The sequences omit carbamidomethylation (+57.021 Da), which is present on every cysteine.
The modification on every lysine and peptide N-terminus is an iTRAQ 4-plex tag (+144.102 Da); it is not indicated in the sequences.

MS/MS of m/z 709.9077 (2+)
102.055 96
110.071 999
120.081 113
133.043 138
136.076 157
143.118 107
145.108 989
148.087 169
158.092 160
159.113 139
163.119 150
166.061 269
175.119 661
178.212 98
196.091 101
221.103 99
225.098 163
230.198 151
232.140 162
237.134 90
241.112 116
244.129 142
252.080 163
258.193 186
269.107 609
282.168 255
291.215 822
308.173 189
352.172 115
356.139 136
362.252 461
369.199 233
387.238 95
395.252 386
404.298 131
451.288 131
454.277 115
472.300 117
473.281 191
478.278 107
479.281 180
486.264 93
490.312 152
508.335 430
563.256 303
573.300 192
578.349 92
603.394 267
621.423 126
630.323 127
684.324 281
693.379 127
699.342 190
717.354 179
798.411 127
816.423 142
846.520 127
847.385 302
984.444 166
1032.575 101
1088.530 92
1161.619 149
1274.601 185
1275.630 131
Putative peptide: IEGEGSVLQAK (99%)
Mods: only the fixed ones
Chemical formula: C56[13C]6H107N15[15N]2O20
Calculated monoisotopic mass: 1417.8020 Da
Intensity explained: 40%
Bond coverage: 9 of 10
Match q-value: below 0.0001
From protein: Major vault protein (Mvp, Q9EQK5)
Protein's organism: Mus musculus
Assigned peaks: y1 (291.215); y2 (362.252); y3 (490.312); y4 (603.394); y6++ (395.252); y7 (846.520); y9 (1032.575); y10 (1161.619); b1 (258.193); b2 (387.238); b4 (573.300); b5 (630.323); b6 (717.354); b7 (816.423); y3-H2O (472.300); y3-NH3 (473.281); y8-H2O++ (479.281); b6-H2O (699.342); b7-H2O (798.411); a1 (230.198); internal-GSV (244.129); Imm-E (102.055); intact tag (145.108)

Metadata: Material from Mus musculus was analysed. The sample: material: sperm; itraq mix: Cmtm4 knockout and wild type. Protease used: trypsin. Data were collected on Q Exactive.